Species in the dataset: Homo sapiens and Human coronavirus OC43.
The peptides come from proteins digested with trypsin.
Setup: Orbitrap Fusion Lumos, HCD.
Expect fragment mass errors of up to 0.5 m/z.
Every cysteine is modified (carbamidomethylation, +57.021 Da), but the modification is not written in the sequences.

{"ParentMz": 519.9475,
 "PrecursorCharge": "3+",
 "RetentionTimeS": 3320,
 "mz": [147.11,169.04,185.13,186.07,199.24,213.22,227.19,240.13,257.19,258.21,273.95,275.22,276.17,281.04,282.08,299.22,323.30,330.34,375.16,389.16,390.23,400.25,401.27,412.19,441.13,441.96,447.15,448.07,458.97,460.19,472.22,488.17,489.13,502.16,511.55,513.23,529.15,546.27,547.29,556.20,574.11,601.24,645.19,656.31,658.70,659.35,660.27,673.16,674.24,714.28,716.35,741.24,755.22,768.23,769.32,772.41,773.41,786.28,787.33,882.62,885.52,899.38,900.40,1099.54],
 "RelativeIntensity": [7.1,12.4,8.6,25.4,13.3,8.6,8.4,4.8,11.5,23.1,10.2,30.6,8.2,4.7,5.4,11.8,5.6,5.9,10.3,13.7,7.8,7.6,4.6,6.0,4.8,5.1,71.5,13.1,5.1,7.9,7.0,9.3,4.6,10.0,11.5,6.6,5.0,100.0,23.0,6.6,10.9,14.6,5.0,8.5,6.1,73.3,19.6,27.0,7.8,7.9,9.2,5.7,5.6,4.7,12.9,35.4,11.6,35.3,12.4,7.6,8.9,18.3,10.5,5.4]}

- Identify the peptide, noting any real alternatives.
  GQLCDVLLIVGDQK (almost certain, 99%)

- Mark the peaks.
  147.11 y(1) | 169.04 b(2)-NH3 | 186.07 b(2) | 257.19 y(2)-H2O | 275.22 y(2) | 281.04 b(3)-H2O | 282.08 b(3)-NH3 | 299.22 b(3) | 330.34 y(6) 2+ | 447.15 y(4) | 448.07 y(4) isotope | 529.15 y(5)-NH3 | 546.27 y(5) | 547.29 y(5) isotope | 574.11 b(5) | 656.31 b(6)-NH3 | 659.35 y(6) | 660.27 y(6) isotope | 673.16 b(6) | 674.24 b(6) isotope | 768.23 b(7)-H2O | 769.32 b(7)-NH3 | 772.41 y(7) | 773.41 y(7) isotope | 786.28 b(7) | 787.33 b(7) isotope | 885.52 y(8) | 899.38 b(8) | 900.40 b(8) isotope | 1099.54 y(10)

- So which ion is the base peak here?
  Peak at m/z 546.27, assigned y(5): the last 5 residues (VGDQK), charge 1+.

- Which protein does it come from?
  Zinc finger and BTB domain-containing protein 21 (ZBTB21, Q9ULJ3, Homo sapiens), residues 27 to 40.

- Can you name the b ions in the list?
  b2, b3, b5, b6, b7 and b8.

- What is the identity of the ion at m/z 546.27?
  m/z 546.27 represents y(5), namely the last 5 residues (VGDQK), charge 1+.